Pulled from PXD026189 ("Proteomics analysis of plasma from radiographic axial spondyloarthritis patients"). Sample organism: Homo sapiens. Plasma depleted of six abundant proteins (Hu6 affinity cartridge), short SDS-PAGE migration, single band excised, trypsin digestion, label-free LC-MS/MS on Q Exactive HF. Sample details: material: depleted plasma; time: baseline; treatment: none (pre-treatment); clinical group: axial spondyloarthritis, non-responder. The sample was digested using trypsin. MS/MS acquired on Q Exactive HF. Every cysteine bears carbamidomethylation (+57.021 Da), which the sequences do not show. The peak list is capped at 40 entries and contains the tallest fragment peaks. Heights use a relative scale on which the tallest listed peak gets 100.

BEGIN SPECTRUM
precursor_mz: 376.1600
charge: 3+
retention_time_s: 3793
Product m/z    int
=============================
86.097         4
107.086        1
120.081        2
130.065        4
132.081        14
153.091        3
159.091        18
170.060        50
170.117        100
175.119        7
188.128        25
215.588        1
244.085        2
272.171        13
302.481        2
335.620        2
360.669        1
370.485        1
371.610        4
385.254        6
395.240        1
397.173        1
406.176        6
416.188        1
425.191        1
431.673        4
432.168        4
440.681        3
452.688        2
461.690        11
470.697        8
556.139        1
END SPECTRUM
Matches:
- WELCDIPR, carrying a calcium ion in place of two protons (+37.947 Da) at an undetermined site - good, 90%
Protein match: Plasminogen (PLG, P00747); Position in protein: 254-261; Species: Homo sapiens; Observed mass: 1125.458 Da
Ions assigned:
159.091,W immonium
272.171,y2+
461.690,y7-H2O++
470.697,y7++
175.119,y1+
385.254,y3+
406.176,y6++
86.097,L/I immonium
370.485,parent-NH3+++
556.139,int. ELCD[Cation:Ca]
397.173,y6-H2O++